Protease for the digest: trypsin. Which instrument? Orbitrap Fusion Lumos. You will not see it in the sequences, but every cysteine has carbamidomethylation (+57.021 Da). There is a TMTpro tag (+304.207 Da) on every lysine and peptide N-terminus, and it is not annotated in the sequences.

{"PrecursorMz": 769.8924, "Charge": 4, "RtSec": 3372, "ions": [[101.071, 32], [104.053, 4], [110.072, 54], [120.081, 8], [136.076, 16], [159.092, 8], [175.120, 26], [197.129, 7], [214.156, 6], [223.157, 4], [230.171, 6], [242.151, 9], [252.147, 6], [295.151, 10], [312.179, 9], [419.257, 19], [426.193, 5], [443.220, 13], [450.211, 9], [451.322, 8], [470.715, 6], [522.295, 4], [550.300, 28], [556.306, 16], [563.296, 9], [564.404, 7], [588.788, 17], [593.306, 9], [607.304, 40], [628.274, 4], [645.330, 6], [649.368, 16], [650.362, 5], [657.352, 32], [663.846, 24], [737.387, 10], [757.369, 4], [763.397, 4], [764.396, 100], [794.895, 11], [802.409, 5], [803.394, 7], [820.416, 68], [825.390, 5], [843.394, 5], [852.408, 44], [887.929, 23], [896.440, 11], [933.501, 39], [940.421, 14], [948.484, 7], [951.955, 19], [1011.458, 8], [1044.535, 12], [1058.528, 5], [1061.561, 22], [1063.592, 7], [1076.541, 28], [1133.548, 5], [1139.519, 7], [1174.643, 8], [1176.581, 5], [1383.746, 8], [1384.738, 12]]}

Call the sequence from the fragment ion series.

Precursor neutral mass is 3075.540 Da (m/z 769.8924, charge state 4+).

y ions read from the C-terminal end; the starting point is water plus a proton (19.018):
y1 175.120: +156.102 = R
y2 312.179: +137.059 = H
y3 443.220: +131.041 = M
y4 556.306: +113.086 = L/I
y5 657.352: +101.046 = T
y6 820.416: +163.064 = Y
y7 933.501: +113.085 = L/I
y8 1061.561: +128.060 = Q
y9 1174.643: +113.082 = L/I
Step from the last y ion to MH+: 1901.90 = a gap of unknown composition

From the N-terminus, the b series, with one proton (1.007) as its origin:
b1 419.257: +418.250 = N with the terminal +304.21
b2 550.300: +131.043 = M
b3 649.368: +99.068 = V
b4 764.396: +115.028 = D
b6 948.484: +184.088 = perhaps P + S (order unknown)
b7 1076.541: +128.057 = Q

The complement of y 1174.643 lies 826.37 from b 1076.541: a gap of unknown composition

These singly charged ions give only part of the sequence: NMVD<gap 184.088>Q<gap 826.37>LQLYTLMHR. Each L may be isoleucine.

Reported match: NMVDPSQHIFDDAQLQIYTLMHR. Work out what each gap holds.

184.088 Da is PS, whose residues add up to 184.085.
826.37 Da is HIFDDAQ, whose residues add up to 826.361.
Whole peptide: calculated 3075.523 Da, measured 3075.540.

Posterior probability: 0.99
What each peak is: b4 at 764.396; y6 at 820.416; imm(H) at 110.072; b12++ at 852.408; b8++ at 607.304; y7 at 933.501; y5 at 657.352; imm(Q) at 101.071; b2 at 550.300; b7 at 1076.541; y1 at 175.120; b9++ at 663.846; b13++ at 887.929; y8 at 1061.561; b1 at 419.257; b14++ at 951.955; imm(Y) at 136.076; y4 at 556.306; b3 at 649.368; y3 at 443.220; y8-NH3 at 1044.535; b11++ at 794.895; b10++ at 737.387; y2-NH3 at 295.151; y2 at 312.179; PSQHI internal at 563.296; PSQH internal at 450.211; QL internal at 242.151; y9 at 1174.643; imm(F) at 120.081; y6-NH3 at 803.394; b6 at 948.484; QL-CO internal at 214.156; y3-NH3 at 426.193; b7-H2O at 1058.528; y13++ at 802.409; imm(M) at 104.053